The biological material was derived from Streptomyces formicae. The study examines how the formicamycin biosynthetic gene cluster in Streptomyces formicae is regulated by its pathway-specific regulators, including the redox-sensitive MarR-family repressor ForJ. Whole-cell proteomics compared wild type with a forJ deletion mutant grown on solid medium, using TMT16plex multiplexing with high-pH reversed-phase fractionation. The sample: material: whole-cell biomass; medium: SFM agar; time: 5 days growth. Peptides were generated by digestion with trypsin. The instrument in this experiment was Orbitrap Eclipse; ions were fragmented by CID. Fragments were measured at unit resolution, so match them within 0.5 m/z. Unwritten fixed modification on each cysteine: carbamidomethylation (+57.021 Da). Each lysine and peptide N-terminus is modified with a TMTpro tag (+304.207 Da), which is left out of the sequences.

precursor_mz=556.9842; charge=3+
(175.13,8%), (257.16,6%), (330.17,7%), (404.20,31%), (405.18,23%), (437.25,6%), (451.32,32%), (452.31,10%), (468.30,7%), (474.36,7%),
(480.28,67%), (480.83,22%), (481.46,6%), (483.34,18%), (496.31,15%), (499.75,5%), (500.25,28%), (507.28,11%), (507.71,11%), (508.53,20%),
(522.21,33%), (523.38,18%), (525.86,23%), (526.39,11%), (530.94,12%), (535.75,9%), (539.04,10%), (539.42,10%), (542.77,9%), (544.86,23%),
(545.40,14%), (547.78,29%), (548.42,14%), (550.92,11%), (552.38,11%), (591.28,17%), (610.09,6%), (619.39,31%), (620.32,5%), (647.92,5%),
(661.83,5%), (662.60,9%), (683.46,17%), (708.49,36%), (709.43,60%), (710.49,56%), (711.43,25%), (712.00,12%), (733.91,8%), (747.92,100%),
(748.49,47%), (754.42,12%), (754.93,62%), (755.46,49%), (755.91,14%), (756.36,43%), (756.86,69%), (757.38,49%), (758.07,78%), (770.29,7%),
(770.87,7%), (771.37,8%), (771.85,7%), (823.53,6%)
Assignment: YLELARPFAER
Certainty: 99%
Alternatives: none found
Molecular formula: C71[13C]7H122N18[15N]2O20
Theoretical neutral mass: 1667.9320 Da
Mass error: -0.7 ppm
Explained intensity: 23%
Cleavages seen: 9 of 10
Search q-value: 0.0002
Residues whose order the peaks leave open: A5-R6
Ion assignments: 175.13 is y1, 468.30 is b1, 480.28 is y8^2, 522.21 is y4, 525.86 is b6^2, 544.86 is y9^2, 619.39 is y5, 620.32 is y5+i, 647.92 is b8^2, 683.46 is b9^2, 747.92 is b10^2, 823.53 is b4